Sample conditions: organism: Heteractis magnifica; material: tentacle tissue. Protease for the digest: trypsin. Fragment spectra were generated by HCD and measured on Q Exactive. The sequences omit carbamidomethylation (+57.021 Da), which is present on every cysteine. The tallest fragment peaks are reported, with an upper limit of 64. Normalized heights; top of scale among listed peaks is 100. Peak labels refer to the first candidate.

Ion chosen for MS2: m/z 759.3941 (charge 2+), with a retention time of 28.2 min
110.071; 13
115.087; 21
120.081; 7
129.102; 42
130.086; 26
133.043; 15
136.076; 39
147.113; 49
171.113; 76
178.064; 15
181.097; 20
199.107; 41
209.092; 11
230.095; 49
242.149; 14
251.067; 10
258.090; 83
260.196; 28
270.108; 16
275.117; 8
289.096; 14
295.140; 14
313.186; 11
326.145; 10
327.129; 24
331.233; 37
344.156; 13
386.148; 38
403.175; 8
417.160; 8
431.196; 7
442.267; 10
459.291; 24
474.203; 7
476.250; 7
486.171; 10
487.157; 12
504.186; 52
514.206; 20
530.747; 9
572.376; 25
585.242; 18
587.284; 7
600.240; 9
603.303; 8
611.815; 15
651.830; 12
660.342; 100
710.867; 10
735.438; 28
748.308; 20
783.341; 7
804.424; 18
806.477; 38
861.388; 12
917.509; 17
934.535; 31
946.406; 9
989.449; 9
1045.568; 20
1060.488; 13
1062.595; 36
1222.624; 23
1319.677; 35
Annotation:
660.342,y11++
258.090,int PC
171.113,a2+
230.095,int PC-CO
147.113,y1+
129.102,y1-H2O+
199.107,b2+
136.076,Imm-Y
806.477,y7+
386.148,int PCQ
331.233,y3+
1062.595,y9+
1319.677,y11+
934.535,y8+
260.196,y2+
735.438,y6+
130.086,y1-NH3+
572.376,y5+
459.291,y4+
1222.624,y10+
181.097,b2-H2O+
748.308,int PCQQAY
514.206,int PCQQ
1045.568,y9-NH3+
585.242,int PCQQA
917.509,y8-NH3+
133.043,Imm-C(cam)
611.815,y10++
289.096,int CQ
242.149,int IQ
651.830,y11-NH3++
313.186,int IQA
442.267,y4-NH3+
710.867,y12++
946.406,b8+
603.303,y10-NH3++
476.250,int QAYI
783.341,b7+
Call: PTPCQQAYIQALK
Estimated probability: 99%
Explained intensity: 76% | Bond coverage: 12 of 12 | Measured neutral mass: 1516.774 Da | Residues whose order the peaks leave open: none